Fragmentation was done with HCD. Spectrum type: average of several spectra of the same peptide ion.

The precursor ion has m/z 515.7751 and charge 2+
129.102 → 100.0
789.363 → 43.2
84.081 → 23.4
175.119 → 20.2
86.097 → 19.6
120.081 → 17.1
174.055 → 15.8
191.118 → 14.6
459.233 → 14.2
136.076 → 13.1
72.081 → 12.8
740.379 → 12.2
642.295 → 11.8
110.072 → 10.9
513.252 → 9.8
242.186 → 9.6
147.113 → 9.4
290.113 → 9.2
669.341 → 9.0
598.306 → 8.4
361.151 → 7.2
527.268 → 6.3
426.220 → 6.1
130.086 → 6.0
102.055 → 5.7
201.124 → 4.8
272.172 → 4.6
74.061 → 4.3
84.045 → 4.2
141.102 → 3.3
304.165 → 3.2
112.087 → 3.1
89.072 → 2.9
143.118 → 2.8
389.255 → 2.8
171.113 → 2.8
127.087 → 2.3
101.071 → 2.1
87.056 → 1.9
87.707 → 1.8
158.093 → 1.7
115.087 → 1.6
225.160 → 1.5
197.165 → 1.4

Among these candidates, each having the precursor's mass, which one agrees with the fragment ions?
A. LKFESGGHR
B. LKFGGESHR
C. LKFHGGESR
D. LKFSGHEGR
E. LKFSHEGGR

Final answer: A, LKFESGGHR.

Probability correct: 0.99
Peak annotations: y1 = 175.12, y4 = 426.22, y5 = 513.25, y6 = 642.30, y7 = 789.36, y8++ = 459.23, b2 = 242.19, b3 = 389.26, y1-NH3 = 158.09, b2-NH3 = 225.16, Imm-E-H2O = 84.05, Imm-K-NH3 = 84.08, Imm-L/I = 86.10, Imm-E = 102.06, Imm-H = 110.07, Imm-R-NH3 = 112.09, Imm-F = 120.08